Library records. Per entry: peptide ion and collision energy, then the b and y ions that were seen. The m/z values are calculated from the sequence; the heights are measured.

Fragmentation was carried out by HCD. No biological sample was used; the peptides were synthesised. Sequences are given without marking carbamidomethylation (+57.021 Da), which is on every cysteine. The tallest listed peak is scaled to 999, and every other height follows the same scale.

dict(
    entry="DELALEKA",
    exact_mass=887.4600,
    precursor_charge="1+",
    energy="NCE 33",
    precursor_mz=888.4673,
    peaks={
    218.150: (395, "y2"),
    245.077: (585, "b2"),
    347.193: (156, "y3"),
    358.161: (999, "b3"),
    429.198: (922, "b4"),
    460.277: (146, "y4"),
    531.314: (96, "y5"),
    542.282: (135, "b5"),
    644.398: (49, "y6"),
    671.325: (42, "b6"),
    773.440: (22, "y7"),
    799.420: (11, "b7")
}
)

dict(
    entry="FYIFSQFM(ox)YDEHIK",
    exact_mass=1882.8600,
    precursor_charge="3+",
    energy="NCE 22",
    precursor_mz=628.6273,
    peaks={
    147.113: (20, "y1"),
    260.197: (5, "y2"),
    311.139: (332, "b2"),
    397.256: (5, "y3"),
    424.223: (81, "b3"),
    476.216: (4, "y7^2"),
    526.298: (5, "y4"),
    549.750: (22, "y8^2"),
    571.292: (15, "b4"),
    613.779: (22, "y9^2"),
    641.325: (14, "y5"),
    657.295: (145, "y10^2"),
    730.829: (451, "y11^2"),
    786.382: (15, "b6"),
    787.371: (999, "y12^2"),
    804.389: (35, "y6"),
    812.842: (5, "b12^2"),
    868.903: (134, "y13^2"),
    933.451: (15, "b7"),
    951.424: (25, "y7"),
    1098.492: (20, "y8"),
    1313.583: (7, "y10")
}
)

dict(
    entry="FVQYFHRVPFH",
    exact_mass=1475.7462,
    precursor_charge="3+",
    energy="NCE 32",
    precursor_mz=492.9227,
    peaks={
    156.077: (999, "y1"),
    247.144: (124, "b2"),
    303.145: (95, "y2"),
    328.187: (15, "y5^2"),
    375.203: (30, "b3"),
    396.717: (127, "y6^2"),
    400.198: (223, "y3"),
    470.251: (129, "y7^2"),
    499.266: (53, "y4"),
    538.266: (69, "b4"),
    539.285: (49, "b8^2"),
    551.783: (247, "y8^2"),
    587.811: (19, "b9^2"),
    615.812: (312, "y9^2"),
    655.367: (172, "y5"),
    665.346: (146, "y10^2"),
    792.426: (227, "y6"),
    939.495: (229, "y7"),
    1077.563: (31, "b8"),
    1102.558: (88, "y8"),
    1174.616: (43, "b9")
}
)